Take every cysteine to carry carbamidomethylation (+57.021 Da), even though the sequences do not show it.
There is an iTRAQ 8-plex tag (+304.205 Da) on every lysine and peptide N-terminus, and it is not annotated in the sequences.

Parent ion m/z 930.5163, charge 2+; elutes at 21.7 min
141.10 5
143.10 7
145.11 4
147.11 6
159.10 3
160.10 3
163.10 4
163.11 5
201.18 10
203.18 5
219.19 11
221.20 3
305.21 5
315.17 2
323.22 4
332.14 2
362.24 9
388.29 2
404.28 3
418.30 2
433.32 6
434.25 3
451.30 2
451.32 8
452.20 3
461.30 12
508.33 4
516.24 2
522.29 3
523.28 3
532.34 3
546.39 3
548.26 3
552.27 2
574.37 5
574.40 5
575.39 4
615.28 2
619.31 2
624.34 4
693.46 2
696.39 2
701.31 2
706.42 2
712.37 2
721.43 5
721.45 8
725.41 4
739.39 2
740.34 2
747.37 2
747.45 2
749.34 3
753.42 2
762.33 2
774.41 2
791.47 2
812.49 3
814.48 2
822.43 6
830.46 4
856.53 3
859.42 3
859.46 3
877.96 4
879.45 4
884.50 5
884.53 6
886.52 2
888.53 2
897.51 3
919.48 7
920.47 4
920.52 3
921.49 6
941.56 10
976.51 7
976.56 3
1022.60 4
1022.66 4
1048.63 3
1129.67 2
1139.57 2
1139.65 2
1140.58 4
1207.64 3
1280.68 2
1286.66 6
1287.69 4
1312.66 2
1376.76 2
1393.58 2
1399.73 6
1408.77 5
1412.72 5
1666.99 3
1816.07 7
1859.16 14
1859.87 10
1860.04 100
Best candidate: GVLFYGPPGCGK
Match confidence: near certain, 99%
PTMs: only the fixed ones
Elemental formula: C72[13C]14H134N20[15N]2O21S
Theoretical neutral mass: 1859.0225 Da
Precursor error: -2.4 ppm
Matched intensity: 37%
Cleavages seen: 8 of 11
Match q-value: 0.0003
Observed mass: 1859.018 Da
What each peak is:
- y1, 451.32
- y5, 822.43
- y6, 919.48
- y7, 976.51
- y8, 1139.57
- y9, 1286.66
- y10, 1399.73
- b1, 362.24
- b2, 461.30
- b3, 574.40
- b4, 721.45
- b5, 884.53
- a3, 546.39
- a4, 693.46
- precursor, 1860.04

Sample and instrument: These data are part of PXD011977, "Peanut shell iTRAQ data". Organism of origin: Arachis hypogaea. Experimental condition: run type: fraction series; material: shell; extract: high-pH reversed-phase peptide fraction; itraq channels: mixed treatment conditions. Digest: trypsin. The spectra were recorded on TripleTOF 5600.